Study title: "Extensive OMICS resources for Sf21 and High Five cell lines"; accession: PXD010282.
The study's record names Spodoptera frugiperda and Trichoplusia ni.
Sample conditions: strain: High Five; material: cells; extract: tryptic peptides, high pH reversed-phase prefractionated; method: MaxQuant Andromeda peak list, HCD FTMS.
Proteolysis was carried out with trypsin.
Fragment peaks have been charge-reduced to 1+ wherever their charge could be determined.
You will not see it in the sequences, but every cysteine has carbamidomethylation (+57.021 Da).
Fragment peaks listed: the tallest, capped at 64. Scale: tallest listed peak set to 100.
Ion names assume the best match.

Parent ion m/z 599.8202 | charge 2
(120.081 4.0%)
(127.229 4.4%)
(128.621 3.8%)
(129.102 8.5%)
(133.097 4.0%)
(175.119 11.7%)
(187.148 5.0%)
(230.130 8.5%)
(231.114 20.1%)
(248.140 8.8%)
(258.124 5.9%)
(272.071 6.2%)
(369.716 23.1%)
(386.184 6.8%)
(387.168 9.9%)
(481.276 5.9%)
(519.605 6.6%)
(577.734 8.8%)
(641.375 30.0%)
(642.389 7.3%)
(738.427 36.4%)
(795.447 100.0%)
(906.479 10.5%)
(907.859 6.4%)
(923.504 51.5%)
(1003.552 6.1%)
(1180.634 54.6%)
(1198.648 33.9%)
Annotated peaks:
Imm-F 120.081
y1+ 175.119
a2+ 248.140
b2-H2O+ 258.124
y6++ 369.716
b3-H2O+ 386.184
b3-NH3+ 387.168
y5+ 641.375
y6+ 738.427
y7+ 795.447
y8-NH3+ 906.479
y8+ 923.504
Candidate: QFQGPPQLQR
Estimated probability: 0.99
Modified residues: none; Chemical formula: C53H83N17O15; Calculated mass: 1197.6255 Da; Matched intensity: 61%; Observed mass: 1197.626 Da; Order not shown by the fragments: Q1-F2, P6-Q9